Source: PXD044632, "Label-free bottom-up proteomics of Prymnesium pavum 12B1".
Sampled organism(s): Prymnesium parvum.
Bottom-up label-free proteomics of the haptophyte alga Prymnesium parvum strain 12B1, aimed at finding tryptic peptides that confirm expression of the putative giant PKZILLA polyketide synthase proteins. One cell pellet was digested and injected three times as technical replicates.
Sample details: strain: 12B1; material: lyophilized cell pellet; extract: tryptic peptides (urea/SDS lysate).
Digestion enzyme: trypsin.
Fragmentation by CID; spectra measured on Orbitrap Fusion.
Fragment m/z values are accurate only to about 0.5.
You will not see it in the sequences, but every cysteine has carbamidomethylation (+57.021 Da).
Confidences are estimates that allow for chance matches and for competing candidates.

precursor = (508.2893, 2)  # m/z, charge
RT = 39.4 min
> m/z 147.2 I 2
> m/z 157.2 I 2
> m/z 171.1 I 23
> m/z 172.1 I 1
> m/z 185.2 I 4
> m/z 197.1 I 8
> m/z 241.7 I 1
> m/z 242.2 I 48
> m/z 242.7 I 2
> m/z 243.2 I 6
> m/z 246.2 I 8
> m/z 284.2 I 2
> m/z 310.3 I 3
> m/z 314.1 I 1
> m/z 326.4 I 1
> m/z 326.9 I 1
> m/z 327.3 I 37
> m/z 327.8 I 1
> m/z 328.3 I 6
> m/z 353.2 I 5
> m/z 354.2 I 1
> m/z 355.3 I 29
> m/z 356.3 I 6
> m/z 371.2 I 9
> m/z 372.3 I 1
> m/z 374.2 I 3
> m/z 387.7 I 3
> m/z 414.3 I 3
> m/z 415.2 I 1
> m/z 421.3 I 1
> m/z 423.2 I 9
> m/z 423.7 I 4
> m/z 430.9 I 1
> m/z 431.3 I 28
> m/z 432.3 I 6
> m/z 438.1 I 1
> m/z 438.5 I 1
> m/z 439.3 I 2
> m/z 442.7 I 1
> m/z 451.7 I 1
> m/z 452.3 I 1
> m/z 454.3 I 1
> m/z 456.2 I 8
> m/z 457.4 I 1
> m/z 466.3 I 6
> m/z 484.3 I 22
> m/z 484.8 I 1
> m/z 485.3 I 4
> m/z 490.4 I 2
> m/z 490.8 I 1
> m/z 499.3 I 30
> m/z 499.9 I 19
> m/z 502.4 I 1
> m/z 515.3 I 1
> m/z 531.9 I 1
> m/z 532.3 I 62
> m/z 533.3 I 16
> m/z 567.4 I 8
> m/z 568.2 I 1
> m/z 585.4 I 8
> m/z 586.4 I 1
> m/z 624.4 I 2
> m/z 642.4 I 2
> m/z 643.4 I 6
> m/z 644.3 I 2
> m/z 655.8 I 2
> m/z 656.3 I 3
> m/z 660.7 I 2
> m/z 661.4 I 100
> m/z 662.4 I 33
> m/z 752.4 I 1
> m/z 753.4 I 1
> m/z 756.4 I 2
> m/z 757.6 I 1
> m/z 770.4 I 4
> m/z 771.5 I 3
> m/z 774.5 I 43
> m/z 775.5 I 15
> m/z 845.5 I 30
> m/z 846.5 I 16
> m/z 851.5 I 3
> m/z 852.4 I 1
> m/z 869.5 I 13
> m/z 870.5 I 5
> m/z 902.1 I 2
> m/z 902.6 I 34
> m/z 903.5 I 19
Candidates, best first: {"IGALETGQVK": "99%"}
PTMs: none | Calculated mass: 1014.5710 Da | Mass error: -6.8 ppm | Matched intensity: 83% | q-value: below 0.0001 | Protein: Thioredoxin domain-containing protein (AB1Y20_000819, A0AB34K6I6) | Precursor neutral mass: 1014.564 Da | Residues the ladder does not order: none
Fragment ions: {"y1": 147.2, "b2": 171.1, "b3": 242.2, "y2": 246.2, "a4": 327.3, "b4": 355.3, "y3": 374.2, "y7²⁺": 387.7, "y8²⁺": 423.2, "y4": 431.3, "y4 M+1": 432.3, "b5-H2O": 466.3, "b5": 484.3, "parent-H2O²⁺": 499.3, "y5": 532.3, "y5 M+1": 533.3, "b6-H2O": 567.4, "b6-H2O M+1": 568.2, "b6": 585.4, "b6 M+1": 586.4, "b7": 642.4, "y6-H2O": 643.4, "y6": 661.4, "y6 M+1": 662.4, "b8": 770.4, "y7": 774.5, "y7 M+1": 775.5, "y8": 845.5, "y8 M+1": 846.5, "b9-H2O": 851.5, "b9-H2O M+1": 852.4, "b9": 869.5, "b9 M+1": 870.5, "y9": 902.6, "y9 M+1": 903.5}